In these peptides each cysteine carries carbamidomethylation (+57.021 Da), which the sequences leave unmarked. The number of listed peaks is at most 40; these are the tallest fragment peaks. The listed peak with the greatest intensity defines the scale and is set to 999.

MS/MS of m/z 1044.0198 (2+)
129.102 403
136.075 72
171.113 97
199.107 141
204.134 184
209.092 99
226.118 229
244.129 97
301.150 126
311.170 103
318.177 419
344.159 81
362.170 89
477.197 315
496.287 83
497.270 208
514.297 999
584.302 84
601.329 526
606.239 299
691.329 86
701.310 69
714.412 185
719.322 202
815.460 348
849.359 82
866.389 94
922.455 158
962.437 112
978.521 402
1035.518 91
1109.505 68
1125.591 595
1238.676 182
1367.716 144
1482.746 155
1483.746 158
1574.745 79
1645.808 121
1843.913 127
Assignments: {"y1-H2O": 129.102, "imm(Y)": 136.075, "internal PT-CO": 171.113, "internal PT": 199.107, "y2": 204.134, "b2-H2O": 226.118, "b2": 244.129, "y3-NH3": 301.150, "internal PVN": 311.170, "y3": 318.177, "internal PTY-H2O": 344.159, "internal PTY": 362.170, "internal PTYD": 477.197, "y5-NH3": 497.270, "y5": 514.297, "y6-NH3": 584.302, "y6": 601.329, "internal PTYDE": 606.239, "y7": 714.412, "internal PTYDEI": 719.322, "y8": 815.460, "b7": 849.359, "y16++": 922.455, "b8": 962.437, "y9": 978.521, "b9": 1109.505, "y10": 1125.591, "y11": 1238.676, "y12": 1367.716, "y13": 1482.746, "y13 M+1": 1483.746, "y14": 1645.808, "y16": 1843.913}
Hits:
  DKPTYDEIFYTLSPVNGK, very high, 99%
Chemical formula: C96H143N21O31
Share of listed intensity explained: 93%
Backbone bonds with an ion: 13 of 17
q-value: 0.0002
Observed mass: 2086.025 Da
Order not shown by the fragments: D1-K2, P3-T4, P14-V15, G17-K18

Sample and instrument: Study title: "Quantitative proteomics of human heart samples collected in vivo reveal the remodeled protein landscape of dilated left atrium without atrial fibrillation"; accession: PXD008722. Sampled organism(s): Homo sapiens. Recorded for this sample: material: right atrium biopsy; clinical group: mitral valve regurgitation; fraction: 3. Enzyme used for proteolysis: trypsin. Spectra from Q Exactive, fragmentation method HCD.